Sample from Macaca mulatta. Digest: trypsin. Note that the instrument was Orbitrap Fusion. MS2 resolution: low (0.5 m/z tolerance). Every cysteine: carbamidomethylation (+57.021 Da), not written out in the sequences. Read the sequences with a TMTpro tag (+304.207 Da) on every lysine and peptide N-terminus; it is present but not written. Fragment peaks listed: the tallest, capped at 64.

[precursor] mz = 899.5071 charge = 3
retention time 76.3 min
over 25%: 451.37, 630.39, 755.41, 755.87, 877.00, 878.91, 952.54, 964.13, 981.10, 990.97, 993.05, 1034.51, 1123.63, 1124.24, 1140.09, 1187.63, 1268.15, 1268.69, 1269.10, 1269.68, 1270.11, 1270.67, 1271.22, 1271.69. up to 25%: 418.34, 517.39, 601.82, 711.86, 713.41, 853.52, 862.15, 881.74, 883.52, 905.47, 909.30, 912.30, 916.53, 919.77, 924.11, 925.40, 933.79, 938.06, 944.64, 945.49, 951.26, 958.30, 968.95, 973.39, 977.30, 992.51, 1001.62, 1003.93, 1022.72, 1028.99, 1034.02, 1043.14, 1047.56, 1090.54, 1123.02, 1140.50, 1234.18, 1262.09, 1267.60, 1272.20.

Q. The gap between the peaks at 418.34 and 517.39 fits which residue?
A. Spacing 99.05 -> valine (V), residue mass 99.07.

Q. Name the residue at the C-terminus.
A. Lysine, written K.

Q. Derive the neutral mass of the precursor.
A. That works out to 2695.499 Da: (m/z − 1.00728) × 3.

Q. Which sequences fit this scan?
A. IVLGQEQDSYGGKFDK (confidence 99%)

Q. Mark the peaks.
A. {"755.41": "y(8)^2", "1187.63": "b(8)", "1140.09": "y(15)^2", "1123.63": "b(15)^2", "630.39": "b(3)", "1034.51": "y(13)^2", "877.00": "y(10)^2", "451.37": "y(1)", "944.64": "b(6)", "992.51": "b(13)^2", "1090.54": "y(14)^2", "713.41": "y(3)", "517.39": "b(2)", "945.49": "b(6)+i", "418.34": "b(1)"}

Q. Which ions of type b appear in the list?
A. b1, b2, b3, b6, b8, b13 and b15.

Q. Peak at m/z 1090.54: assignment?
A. m/z 1090.54 represents y(14)^2, namely the last 14 residues (LGQEQDSYGGKFDK), charge 2+.

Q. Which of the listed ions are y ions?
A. y1, y3, y8, y10, y13, y14 and y15.